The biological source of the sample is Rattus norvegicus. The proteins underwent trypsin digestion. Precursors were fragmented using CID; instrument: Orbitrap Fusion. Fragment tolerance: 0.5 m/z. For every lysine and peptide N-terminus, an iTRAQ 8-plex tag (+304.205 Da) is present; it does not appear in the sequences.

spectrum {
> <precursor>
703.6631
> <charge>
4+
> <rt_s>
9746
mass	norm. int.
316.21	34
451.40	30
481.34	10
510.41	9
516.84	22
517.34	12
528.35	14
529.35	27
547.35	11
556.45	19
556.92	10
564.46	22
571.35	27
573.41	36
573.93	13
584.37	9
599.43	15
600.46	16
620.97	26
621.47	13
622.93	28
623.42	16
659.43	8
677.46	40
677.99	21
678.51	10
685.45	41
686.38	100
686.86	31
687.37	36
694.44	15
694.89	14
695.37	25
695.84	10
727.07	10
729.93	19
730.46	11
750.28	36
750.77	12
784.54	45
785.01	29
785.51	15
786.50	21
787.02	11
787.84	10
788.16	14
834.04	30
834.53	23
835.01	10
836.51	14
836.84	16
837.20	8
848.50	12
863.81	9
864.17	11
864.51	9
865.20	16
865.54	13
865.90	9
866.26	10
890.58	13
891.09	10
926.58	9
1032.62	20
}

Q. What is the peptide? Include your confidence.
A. DLADELALVDVIEDKLK (0.99)

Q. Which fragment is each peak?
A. y8²⁺ (784.54), y6²⁺ (677.46), b8²⁺ (573.41), y1 (451.40), y9²⁺ (834.04), b9²⁺ (622.93), y2 (564.46), b12²⁺ (786.50), b7 (1032.62), b11²⁺ (729.93), y10²⁺ (890.58), b5 (848.50)

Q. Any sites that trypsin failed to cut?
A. The peptide has 1, after K15.